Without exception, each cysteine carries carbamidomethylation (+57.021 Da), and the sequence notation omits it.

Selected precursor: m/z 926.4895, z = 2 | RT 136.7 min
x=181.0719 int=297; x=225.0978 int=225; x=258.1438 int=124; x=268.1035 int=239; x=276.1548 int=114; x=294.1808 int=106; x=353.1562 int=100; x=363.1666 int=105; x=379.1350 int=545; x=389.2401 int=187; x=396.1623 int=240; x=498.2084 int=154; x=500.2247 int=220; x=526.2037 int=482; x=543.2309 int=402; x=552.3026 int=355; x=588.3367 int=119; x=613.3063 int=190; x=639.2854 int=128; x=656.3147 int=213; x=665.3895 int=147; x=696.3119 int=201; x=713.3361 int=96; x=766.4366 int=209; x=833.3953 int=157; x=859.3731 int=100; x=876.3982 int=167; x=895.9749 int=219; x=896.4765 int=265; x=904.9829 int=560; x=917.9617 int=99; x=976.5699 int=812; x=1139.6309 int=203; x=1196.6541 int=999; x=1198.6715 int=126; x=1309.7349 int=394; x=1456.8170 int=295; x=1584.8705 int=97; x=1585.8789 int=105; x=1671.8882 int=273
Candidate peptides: {"[Carbamyl]-HSQFLGYPITLYLEK": 0.50, "[Carbamyl]-HSQFIGYPITLYLEK": 0.50}
Annotation (top candidate):
m/z 276.1548: y2
m/z 389.2401: y3
m/z 552.3026: y4
m/z 665.3895: y5
m/z 766.4366: y6
m/z 976.5699: y8
m/z 1139.6309: y9
m/z 1196.6541: y10
m/z 1309.7349: y11
m/z 1456.8170: y12
m/z 1584.8705: y13
m/z 1671.8882: y14
m/z 181.0719: b1
m/z 268.1035: b2
m/z 396.1623: b3
m/z 543.2309: b4
m/z 656.3147: b5
m/z 713.3361: b6
m/z 876.3982: b7
m/z 258.1438: y2-H2O
m/z 379.1350: b3-NH3
m/z 526.2037: b4-NH3
m/z 639.2854: b5-NH3
m/z 696.3119: b6-NH3
m/z 859.3731: b7-NH3
m/z 363.1666: internal SQF
m/z 588.3367: internal PITLY
m/z 1585.8789: y13 iso1

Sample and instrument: Sample species: Homo sapiens. The peptides come from proteins digested with trypsin. Peptide fragmentation: HCD.